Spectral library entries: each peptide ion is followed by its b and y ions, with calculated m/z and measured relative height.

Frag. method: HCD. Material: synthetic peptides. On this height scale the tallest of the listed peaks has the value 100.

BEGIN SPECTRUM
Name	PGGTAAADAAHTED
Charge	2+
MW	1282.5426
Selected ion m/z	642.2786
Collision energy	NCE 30
         M/Z           RA          Ion
    1186.497           80          y13
    1129.476           33          y12
    1072.454           21          y11
    1021.470           25          b12
     971.406           69          y10
     920.422           35          b11
     900.369          100           y9
     829.332           84           y8
     783.363           35          b10
     758.295           50           y7
     643.268           43           y6
     641.289           28           b8
     575.760           61        b13^2
     572.231           26           y5
     526.262           20           b7
     511.239           53        b12^2
     501.194           71           y4
     460.715           72        b11^2
     455.225           45           b6
     384.188           43           b5
     364.135           28           y3
     313.151           72           b4
     212.103           68           b3
     155.081           52           b2
END SPECTRUM

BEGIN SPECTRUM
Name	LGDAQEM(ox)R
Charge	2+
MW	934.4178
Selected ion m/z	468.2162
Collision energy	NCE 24
         M/Z           RA          Ion
     822.341          100           y7
     765.320           53           y6
     650.293           39           y5
     614.278            3           b6
     579.255           45           y4
     485.235            6           b5
     451.197           36           y3
     411.674            8         y7^2
     383.163           14         y6^2
     357.177           12           b4
     325.650            5         y5^2
     322.154           14           y2
     290.131            5         y4^2
     286.140           38           b3
     175.119           11           y1
     171.113           36           b2
END SPECTRUM

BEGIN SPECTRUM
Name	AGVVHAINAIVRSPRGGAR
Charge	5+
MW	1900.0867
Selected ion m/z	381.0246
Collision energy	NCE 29
         M/Z           RA          Ion
     719.423            5        y14^2
     683.905            4        y13^2
     627.363            4        y12^2
     570.341            2        y11^2
     558.661           26        y16^3
     525.638           83        y15^3
     479.951          100        y14^3
     478.281            2         y9^2
     464.262            2           b5
     456.272           25        y13^3
     418.578            8        y12^3
     381.716            1         b8^2
     380.563            3        y11^3
     360.199            2           y4
     350.696            1         y7^2
     228.134            1           b3
     175.119            6           y1
     129.066            3           b2
END SPECTRUM

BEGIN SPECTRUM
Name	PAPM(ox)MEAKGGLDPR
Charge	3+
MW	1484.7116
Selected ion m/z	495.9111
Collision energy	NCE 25
         M/Z           RA          Ion
     744.305            2           b7
     694.837            4        y13^2
     673.268            2           b6
     659.318           22        y12^2
     614.326            4           y6
     607.781           55        b12^2
     407.233            2         y8^2
     272.172          100           y2
     175.119            2           y1
     169.097           12           b2
END SPECTRUM

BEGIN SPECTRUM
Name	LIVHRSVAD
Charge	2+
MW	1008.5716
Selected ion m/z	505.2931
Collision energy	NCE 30
         M/Z           RA          Ion
     896.495            8           y8
     805.504            4           b7
     783.411          100           y7
     684.342           50           y6
     619.404            2           b5
     547.283           14           y5
     463.303            2           b4
     448.751           18         y8^2
     438.774           17         b8^2
     403.256           16         b7^2
     392.209           58         y7^2
     353.722           13         b6^2
     342.675           21         y6^2
     326.244            4           b3
     304.150            2           y3
     227.175           48           b2
     205.082            9           y2
     134.045            7           y1
END SPECTRUM

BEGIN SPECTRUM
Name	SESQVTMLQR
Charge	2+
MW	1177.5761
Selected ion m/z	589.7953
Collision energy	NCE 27
         M/Z           RA          Ion
     962.509           37           y8
     875.477           15           y7
     747.418           61           y6
     648.350          100           y5
     547.302           19           y4
     531.241           10           b5
     481.758            6         y8^2
     432.173           10           b4
     416.262           12           y3
     304.114            6           b3
     303.178           13           y2
     217.082           46           b2
     175.119           16           y1
END SPECTRUM

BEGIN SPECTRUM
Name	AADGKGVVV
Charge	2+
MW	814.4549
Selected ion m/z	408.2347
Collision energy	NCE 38
         M/Z           RA          Ion
     744.425            2           y8
     698.383            3           b8
     673.388            7           y7
     599.315           51           b7
     558.361            7           y6
     501.340            3           y5
     500.246           62           b6
     443.225           23           b5
     337.198            3         y7^2
     315.130           13           b4
     258.108           17           b3
     217.155           27           y2
     143.081           86           b2
     118.086          100           y1
END SPECTRUM

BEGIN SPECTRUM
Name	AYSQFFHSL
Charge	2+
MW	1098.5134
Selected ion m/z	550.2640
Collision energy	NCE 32
         M/Z           RA          Ion
     865.420          100           y7
     650.330           57           y5
     503.261           32           y4
     356.193           68           y3
     235.108           43           b2
     219.134           39           y2
     132.102           83           y1
     110.071           61       imm(H)
END SPECTRUM

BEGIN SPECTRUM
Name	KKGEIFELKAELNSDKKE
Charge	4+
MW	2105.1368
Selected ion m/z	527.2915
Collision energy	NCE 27
         M/Z           RA          Ion
     702.372           12        y12^2
     693.903           25        b12^2
     660.021           62        y17^3
     653.702           12        b17^3
     637.851           25        y11^2
     637.361           25        b11^2
     617.323           25        y16^3
     606.309           12           y5
     581.309           25        y10^2
     519.277           25           y4
     517.262           12         y9^2
     425.570           25        y11^3
     148.060           75           y1
     129.102          100         b2^2
END SPECTRUM

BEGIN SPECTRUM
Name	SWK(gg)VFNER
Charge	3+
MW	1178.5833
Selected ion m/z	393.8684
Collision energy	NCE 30
         M/Z           RA          Ion
     906.479            1           y6
     664.341           47           y5
     615.325            7           b4
     565.273          100           y4
     516.257           22           b3
     453.743            7         y6^2
     418.204           63           y3
     304.162           15           y2
     283.140            4         y4^2
     274.119           19           b2
     258.632            3         b3^2
     175.119           23           y1
END SPECTRUM

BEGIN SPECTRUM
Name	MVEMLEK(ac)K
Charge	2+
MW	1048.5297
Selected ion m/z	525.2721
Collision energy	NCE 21
         M/Z           RA          Ion
     918.496           15           y7
     903.431            3           b7
     819.428          100           y6
     733.326            2           b6
     690.385           24           y5
     604.283            4           b5
     559.345           14           y4
     491.199            6           b4
     459.752            5         y7^2
     446.261           11           y3
     410.218            6         y6^2
     360.159           18           b3
     317.218            6           y2
     231.116           51           b2
     147.113            3           y1
END SPECTRUM

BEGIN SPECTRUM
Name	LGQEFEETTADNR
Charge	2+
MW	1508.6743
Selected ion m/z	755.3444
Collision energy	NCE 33
         M/Z           RA          Ion
    1396.598            4          y12
    1211.517           15          y10
    1082.475           27           y9
     935.406           25           y8
     806.364           22           y7
     677.321           23           y6
     576.274           14           y5
     575.282            2           b5
     475.226           10           y4
     428.214            7           b4
     404.189           18           y3
     299.171           17           b3
     289.162          100           y2
     175.119            7           y1
     171.113            6           b2
END SPECTRUM